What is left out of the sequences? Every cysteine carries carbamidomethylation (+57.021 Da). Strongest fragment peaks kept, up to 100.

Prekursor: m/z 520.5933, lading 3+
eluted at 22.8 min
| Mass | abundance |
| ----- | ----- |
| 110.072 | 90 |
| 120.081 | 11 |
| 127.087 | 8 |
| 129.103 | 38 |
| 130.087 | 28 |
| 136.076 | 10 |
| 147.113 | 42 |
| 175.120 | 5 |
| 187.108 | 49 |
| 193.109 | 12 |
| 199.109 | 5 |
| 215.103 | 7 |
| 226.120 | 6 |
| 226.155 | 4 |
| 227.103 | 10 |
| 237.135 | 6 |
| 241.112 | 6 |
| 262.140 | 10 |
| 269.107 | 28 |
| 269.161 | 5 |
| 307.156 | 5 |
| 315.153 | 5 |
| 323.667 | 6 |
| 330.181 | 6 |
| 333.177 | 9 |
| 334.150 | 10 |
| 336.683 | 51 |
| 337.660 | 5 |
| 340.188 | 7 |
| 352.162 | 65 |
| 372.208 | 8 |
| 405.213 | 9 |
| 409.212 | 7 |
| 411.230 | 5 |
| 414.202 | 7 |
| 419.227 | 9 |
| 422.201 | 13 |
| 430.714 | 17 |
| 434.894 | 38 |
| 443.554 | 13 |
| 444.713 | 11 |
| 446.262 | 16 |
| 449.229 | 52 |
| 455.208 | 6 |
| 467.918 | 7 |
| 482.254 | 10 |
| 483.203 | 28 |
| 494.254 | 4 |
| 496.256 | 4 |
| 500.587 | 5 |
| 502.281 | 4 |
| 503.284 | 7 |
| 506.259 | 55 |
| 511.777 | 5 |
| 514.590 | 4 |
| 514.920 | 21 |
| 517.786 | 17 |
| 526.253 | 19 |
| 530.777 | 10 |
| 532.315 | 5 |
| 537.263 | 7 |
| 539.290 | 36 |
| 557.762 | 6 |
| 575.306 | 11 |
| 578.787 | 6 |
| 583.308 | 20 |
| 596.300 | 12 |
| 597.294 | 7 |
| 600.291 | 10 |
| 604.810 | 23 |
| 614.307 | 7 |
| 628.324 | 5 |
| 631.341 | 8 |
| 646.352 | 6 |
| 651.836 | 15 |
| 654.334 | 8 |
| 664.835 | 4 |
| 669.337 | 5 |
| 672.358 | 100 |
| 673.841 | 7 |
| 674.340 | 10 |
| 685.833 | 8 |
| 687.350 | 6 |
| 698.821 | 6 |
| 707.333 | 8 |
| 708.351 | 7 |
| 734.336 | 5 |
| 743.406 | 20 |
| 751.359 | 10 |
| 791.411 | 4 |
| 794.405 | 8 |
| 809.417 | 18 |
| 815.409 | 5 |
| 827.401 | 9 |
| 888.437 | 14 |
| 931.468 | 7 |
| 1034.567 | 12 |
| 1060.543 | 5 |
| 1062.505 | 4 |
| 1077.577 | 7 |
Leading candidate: DVHMPK[Carbamyl]HPELADK
Posterior probability: 0.90
Modifications: carbamylation on K6 | Elemental formula: C67H106N20O21S | Calculated mass: 1558.7562 Da | Error: +1.2 ppm | Bond coverage: 10 of 12 | Neutral mass: 1558.758 Da
Peak assignments: y_6 (672.358), imm(H) (110.072), b_3 (352.162), y_11^3+ (449.229), y_6^2+ (336.683), a_2 (187.108), y_1 (147.113), y_1-H2O (129.103), y_9^2+ (539.290), HM internal (269.107), y_1-NH3 (130.087), b_4 (483.203), y_10^2+ (604.810), precursor-NH3^3+ (514.920), PELAD internal (526.253), y_7 (809.417), y_4 (446.262), y_10-NH3^2+ (596.300), b_7^2+ (444.713), y_5 (575.306), b_3-H2O (334.150), y_8-NH3^2+ (482.254), PE internal (227.103), y_9-NH3^2+ (530.777), y_2 (262.140), b_6 (751.359), y_7^2+ (405.213), y_3 (333.177), b_12^2+ (707.333), y_9 (1077.577), HMPK[Carbamyl] internal (537.263), b_10^2+ (614.307), PEL internal (340.188), b_2 (215.103), VH internal (237.135), a_4 (455.208), b_9^2+ (557.762), HM-CO internal (241.112), b_12-NH3^2+ (698.821), b_6-NH3 (734.336), PK[Carbamyl] internal (269.161), y_9-NH3 (1060.543), PE-CO internal (199.109), precursor-H2O^3+ (514.590), y_7-H2O (791.411)

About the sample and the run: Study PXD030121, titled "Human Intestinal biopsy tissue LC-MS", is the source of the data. The sample originates from Homo sapiens. Proteomic analysis of colon biopsy tissue from ulcerative colitis patients, comparing responders and non-responders to infliximab, and severe versus mild disease without infliximab history. The aim is to identify candidate drug targets and predictors of non-response to infliximab. The enzyme used for digestion was trypsin. Instrument = Orbitrap Exploris 480; fragmentation = HCD.